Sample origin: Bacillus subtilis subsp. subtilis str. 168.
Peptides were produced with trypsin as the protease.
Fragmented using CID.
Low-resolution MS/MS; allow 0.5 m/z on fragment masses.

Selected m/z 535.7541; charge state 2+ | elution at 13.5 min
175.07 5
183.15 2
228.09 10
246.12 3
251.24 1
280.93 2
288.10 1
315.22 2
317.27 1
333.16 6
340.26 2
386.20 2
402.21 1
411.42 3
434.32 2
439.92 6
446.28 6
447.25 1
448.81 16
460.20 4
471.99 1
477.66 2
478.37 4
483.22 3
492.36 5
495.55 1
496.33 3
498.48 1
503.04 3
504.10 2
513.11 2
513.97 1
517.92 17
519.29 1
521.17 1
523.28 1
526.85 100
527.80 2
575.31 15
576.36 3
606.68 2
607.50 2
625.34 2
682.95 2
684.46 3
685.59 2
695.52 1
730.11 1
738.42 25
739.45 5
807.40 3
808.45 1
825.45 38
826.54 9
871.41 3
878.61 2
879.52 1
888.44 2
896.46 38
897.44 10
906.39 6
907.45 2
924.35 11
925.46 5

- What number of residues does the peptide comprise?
  10 amino acid residues.

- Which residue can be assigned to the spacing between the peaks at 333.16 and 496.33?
  Gap of 163.17 observed, consistent with residue mass 163.06 for tyrosine (Y).

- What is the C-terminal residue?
  K = lysine.

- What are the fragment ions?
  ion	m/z
b2	175.07
b3-H2O	228.09
b4-H2O	315.22
b4	333.16
y4	446.28
y4 iso1	447.25
y8^2	448.81
y9^2	492.36
b5	496.33
prec-H2O^2	526.85
y5	575.31
y5 iso1	576.36
y6	738.42
y6 iso1	739.45
y7	825.45
y7 iso1	826.54
y8	896.46
y8 iso1	897.44
b9-H2O	906.39
b9-H2O iso1	907.45
b9	924.35
b9 iso1	925.46

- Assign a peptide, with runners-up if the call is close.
  SSASYEEAVK, 99%

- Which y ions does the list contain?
  y4, y5, y6, y7, y8 and y9.

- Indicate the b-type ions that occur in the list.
  b2, b4, b5 and b9.